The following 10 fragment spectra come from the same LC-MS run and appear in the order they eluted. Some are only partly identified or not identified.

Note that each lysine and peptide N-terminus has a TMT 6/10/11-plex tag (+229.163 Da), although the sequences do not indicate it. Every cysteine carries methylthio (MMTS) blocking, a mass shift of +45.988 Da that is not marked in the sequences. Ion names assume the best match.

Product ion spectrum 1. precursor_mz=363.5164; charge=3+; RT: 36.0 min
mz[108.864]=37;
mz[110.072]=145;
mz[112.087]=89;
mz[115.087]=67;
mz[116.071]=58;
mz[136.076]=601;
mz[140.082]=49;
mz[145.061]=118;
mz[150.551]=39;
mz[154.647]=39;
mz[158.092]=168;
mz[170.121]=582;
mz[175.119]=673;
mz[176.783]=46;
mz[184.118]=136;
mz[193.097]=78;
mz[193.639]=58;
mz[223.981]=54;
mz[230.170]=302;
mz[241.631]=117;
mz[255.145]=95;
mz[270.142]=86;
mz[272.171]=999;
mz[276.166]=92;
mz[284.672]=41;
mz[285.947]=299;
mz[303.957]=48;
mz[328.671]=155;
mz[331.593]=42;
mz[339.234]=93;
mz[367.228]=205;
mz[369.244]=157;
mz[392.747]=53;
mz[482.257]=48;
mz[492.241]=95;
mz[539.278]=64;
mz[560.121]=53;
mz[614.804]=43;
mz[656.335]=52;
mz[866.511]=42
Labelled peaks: none made
What it could be: none found

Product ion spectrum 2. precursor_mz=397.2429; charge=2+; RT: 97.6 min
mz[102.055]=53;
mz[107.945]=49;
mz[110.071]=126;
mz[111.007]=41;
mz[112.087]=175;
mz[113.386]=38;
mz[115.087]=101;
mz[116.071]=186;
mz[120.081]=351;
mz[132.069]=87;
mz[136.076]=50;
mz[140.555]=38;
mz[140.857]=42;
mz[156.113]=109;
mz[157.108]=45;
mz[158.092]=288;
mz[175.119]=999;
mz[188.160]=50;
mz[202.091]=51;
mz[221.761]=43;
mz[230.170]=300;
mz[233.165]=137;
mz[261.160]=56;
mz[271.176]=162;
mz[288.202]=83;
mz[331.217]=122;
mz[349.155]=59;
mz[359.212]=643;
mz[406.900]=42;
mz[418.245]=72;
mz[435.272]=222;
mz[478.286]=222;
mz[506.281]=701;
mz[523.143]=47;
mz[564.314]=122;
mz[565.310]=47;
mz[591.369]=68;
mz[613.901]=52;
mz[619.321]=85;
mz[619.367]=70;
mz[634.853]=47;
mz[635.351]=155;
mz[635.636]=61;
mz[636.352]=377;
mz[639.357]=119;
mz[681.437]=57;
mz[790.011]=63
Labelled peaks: none made
What it could be: no reliable match

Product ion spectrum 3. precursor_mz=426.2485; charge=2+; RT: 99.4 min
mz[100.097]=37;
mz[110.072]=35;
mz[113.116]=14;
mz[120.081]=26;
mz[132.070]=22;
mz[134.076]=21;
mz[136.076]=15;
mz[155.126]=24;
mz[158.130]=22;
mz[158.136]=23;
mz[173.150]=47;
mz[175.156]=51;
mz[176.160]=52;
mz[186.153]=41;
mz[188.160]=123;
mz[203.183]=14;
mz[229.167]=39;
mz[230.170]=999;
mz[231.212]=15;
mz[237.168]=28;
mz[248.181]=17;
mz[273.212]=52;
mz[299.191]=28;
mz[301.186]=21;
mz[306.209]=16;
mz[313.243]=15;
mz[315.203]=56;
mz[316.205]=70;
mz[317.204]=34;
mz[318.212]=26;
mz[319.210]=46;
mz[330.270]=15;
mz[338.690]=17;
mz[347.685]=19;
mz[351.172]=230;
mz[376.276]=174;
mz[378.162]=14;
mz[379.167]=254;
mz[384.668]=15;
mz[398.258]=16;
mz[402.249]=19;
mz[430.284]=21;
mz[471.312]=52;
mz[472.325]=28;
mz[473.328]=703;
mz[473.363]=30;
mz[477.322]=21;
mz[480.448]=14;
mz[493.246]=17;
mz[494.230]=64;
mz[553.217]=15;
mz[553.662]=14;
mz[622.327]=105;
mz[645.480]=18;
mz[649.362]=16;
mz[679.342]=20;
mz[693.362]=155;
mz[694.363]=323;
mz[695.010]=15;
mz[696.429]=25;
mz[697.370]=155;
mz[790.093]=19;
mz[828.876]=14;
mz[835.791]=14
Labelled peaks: none made
What it could be: unidentified

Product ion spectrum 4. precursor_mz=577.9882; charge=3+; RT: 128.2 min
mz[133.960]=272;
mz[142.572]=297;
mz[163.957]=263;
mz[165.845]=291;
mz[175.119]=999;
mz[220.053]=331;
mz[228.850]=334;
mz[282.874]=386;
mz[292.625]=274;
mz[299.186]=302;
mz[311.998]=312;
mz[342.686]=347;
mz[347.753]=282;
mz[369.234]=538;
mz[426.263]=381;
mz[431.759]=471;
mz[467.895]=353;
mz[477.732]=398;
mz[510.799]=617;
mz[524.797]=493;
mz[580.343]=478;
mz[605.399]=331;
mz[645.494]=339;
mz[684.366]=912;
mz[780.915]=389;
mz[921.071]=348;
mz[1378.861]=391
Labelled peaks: 175.119 (y1), 684.366 (y6), 342.686 (y6^2), 299.186 (b4^2), 431.759 (b7^2), 524.797 (b8^2), 426.263 (b2-NH3), 580.343 (b4-NH3)
What it could be:
#1 GRPGPAPWPPESVR (0.70)

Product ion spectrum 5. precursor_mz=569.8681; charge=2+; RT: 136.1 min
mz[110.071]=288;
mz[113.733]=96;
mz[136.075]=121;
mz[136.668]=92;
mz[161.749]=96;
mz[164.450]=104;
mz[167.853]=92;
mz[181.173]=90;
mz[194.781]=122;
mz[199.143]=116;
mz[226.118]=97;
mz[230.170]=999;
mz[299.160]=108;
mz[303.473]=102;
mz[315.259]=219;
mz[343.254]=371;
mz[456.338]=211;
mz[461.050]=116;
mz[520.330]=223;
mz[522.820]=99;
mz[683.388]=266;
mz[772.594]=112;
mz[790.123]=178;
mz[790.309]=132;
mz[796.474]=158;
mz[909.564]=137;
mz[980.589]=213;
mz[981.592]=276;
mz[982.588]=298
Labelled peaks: none made
What it could be: no peptide assigned

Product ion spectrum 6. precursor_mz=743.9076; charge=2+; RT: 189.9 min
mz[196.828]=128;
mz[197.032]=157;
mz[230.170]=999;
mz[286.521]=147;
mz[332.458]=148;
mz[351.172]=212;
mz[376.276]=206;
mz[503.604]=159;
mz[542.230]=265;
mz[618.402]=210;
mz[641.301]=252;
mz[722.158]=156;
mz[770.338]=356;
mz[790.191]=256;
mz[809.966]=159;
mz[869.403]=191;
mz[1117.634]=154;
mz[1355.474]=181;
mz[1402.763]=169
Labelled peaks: 376.276 (y1), 618.402 (y3), 542.230 (b2), 641.301 (b3), 770.338 (b4), 869.403 (b5), 351.172 (a1), 230.170 (tag ion)
What it could be:
#1 CYVEVIEK (0.85)
Mods: only the fixed ones; Theoretical neutral mass: 1485.7977 Da; Species: Oryctolagus cuniculus

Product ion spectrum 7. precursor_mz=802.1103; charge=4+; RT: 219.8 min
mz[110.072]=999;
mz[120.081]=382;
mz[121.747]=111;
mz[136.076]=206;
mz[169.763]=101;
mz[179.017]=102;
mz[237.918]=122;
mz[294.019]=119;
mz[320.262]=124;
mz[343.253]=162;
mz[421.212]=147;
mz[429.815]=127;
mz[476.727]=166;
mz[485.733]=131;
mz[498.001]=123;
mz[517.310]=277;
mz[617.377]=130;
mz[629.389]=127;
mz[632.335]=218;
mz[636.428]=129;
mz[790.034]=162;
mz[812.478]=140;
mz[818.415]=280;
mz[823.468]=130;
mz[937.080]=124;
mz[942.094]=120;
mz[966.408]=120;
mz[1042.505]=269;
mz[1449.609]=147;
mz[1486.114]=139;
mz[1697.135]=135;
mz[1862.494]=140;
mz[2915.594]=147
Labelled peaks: 517.310 (y4), 632.335 (y5), 818.415 (y6), 1042.505 (y8), 485.733 (b6^2), 476.727 (b6-H2O^2), 110.072 (immonium H), 120.081 (immonium F), 136.076 (immonium Y)
What it could be:
#1 EMQNHTFQDCYSSGFLSHWDQLTR (0.60)

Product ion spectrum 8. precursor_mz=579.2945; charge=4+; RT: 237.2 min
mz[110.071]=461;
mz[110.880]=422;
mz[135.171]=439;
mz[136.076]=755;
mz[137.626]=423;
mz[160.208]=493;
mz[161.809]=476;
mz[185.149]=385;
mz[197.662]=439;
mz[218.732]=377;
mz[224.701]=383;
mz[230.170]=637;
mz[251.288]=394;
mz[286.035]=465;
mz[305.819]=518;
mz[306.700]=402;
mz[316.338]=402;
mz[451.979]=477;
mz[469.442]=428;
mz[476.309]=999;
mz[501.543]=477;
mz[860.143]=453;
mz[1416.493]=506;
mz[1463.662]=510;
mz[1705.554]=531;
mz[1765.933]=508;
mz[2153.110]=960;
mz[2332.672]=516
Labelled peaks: none made
What it could be: none found

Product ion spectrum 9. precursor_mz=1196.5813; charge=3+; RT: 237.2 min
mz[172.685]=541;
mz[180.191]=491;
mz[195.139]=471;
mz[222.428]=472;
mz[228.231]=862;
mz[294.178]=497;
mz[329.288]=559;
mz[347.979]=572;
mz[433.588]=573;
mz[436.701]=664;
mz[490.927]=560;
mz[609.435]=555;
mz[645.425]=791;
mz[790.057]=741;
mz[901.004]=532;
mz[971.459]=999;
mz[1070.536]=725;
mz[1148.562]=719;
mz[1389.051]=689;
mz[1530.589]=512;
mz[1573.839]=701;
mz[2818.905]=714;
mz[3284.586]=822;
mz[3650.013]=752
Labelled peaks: 1148.562 (y10), 436.701 (b6^2), 971.459 (b7), 1070.536 (b8)
What it could be:
#1 GMHEMGVVPDQETYINYVFPSFDNVQSVR (0.60)

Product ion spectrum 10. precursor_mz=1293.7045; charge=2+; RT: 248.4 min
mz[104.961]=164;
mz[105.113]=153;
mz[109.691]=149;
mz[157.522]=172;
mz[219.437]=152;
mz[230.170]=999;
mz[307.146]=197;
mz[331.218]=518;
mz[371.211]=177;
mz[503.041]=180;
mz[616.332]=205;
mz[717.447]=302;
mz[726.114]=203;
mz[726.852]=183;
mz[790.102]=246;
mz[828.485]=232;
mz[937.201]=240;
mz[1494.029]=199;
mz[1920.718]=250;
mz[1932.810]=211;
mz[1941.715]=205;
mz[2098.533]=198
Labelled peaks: 717.447 (y4), 331.218 (b1), 616.332 (b4), 828.485 (b6), 230.170 (tag ion)
What it could be:
#1 TPMGIVLDALEQQEDNINK (0.60)

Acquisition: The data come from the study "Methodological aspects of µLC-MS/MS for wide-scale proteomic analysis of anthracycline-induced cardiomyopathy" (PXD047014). The sample derives from Oryctolagus cuniculus. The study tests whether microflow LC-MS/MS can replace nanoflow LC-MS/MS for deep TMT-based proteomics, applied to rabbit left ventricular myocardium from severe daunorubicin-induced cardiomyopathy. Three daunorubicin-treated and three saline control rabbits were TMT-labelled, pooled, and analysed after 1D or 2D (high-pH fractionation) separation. LV myocardium lysed in SDC/urea, TCEP/MMTS, acetone precipitation, Lys-C/trypsin digestion, TMT 10-plex labelling and pooling, high-pH reversed-phase fractionation, microflow (HALO C18, 1 mm) or nanoflow LC on Q Exactive Plus, positive mode MS2. Proteins were proteolysed with trypsin. Fragmented using HCD.